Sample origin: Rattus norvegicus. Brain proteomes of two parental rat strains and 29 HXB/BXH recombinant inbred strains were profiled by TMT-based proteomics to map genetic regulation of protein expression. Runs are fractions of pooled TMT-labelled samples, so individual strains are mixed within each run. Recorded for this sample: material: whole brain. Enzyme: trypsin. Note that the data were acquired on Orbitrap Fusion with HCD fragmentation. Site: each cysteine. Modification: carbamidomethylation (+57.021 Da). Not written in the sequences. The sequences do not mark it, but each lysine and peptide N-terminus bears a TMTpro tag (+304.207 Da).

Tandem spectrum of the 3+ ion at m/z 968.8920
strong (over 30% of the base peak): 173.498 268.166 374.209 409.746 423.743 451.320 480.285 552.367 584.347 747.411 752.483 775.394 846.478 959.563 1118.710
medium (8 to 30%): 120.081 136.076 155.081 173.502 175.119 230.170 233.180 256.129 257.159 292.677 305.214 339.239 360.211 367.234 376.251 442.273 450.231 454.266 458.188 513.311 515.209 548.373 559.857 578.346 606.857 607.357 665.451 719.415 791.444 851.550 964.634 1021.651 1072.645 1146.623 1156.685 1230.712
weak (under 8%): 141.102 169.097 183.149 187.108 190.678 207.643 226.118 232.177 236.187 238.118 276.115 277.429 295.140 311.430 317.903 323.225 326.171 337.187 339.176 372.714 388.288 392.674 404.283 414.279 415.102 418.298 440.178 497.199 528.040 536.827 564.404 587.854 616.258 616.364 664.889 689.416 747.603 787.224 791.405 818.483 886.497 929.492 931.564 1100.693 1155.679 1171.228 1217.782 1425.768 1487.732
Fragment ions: 451.320 [y1 +K], 552.367 [y2 +T], 665.451 [y3 +L], 752.483 [y4 +S], 851.550 [y5 +V], 964.634 [y6 +L], 1021.651 [y7 +G], 1118.710 [y8 +P], 559.857 [y8^2], 1217.782 [y9 +V], 442.273 [b1 +H], 513.311 [b2 +A], 257.159 [b2^2], 584.347 [b3 +A], 292.677 [b3^2], 747.411 [b4 +Y], 374.209 [b4^2], 846.478 [b5 +V], 423.743 [b5^2], 959.563 [b6 +L], 480.285 [b6^2], 1072.645 [b7 +L], 536.827 [b7^2], 1230.712 [b9 +TG], 1100.693 [y8-18], 1155.679 [b8-18], 578.346 [b8-18^2], 606.857 [b9-18^2], 414.279 [a1], 719.415 [a4], 818.483 [a5], 931.564 [a6], 141.102 [int PA-28], 155.081 [int GP], 169.097 [int PA], 187.108 [int VS], 226.118 [int GPA], 238.118 [int TGP-18], 256.129 [int TGP], 268.166 [int PGL], 367.234 [int VPGL], 454.266 [int PGLVS], 458.188 [int PASSD], 136.076 [immonium Y], 305.214 [whole tag], 607.357 [b9-18^2 iso1], 1156.685 [b8-18 iso1]
Plausible peptides: {"HAAYVLLTGPASSDVPGLVSLTK": "very high"}
Mods: only the fixed ones
Error: -2.6 ppm
Intensity explained: 71%
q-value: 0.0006
Observed mass: 2903.654 Da
Stretches of unproven order: T8-G9, P10-D14